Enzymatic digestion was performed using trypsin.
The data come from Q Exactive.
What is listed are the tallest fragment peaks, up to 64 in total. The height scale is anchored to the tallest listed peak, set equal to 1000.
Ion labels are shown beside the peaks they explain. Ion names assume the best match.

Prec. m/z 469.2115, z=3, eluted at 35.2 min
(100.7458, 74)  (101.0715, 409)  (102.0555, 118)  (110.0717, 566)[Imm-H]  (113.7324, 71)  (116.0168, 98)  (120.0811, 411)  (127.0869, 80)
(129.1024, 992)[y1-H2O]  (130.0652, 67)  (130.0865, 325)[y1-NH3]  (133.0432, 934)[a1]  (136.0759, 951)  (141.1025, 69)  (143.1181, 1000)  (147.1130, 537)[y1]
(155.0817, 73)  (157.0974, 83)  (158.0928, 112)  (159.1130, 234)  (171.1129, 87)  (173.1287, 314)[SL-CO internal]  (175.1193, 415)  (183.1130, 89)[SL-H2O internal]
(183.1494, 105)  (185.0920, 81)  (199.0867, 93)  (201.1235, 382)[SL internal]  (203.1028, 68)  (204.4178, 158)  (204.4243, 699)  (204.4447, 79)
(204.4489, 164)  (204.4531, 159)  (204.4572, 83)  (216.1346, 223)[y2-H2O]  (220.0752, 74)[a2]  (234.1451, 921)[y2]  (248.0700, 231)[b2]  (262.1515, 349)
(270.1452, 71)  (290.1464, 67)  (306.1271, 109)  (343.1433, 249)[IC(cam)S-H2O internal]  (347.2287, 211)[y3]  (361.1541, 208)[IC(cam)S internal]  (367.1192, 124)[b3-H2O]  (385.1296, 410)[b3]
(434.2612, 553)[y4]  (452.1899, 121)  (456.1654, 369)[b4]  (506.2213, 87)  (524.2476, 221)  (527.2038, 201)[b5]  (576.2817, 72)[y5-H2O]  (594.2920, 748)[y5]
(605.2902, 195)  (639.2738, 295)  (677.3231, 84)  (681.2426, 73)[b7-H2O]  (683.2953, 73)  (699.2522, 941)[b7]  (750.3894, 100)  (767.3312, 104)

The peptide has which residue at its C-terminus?
Lysine [K].

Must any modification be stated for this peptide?
The answer is yes: carbamidomethylation on C1 and carbamidomethylation on C9.

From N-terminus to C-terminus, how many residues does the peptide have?
Length: 13 residues.

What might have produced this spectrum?
C(cam)SHAAGDIC(cam)SLSK
ID confidence: 0.99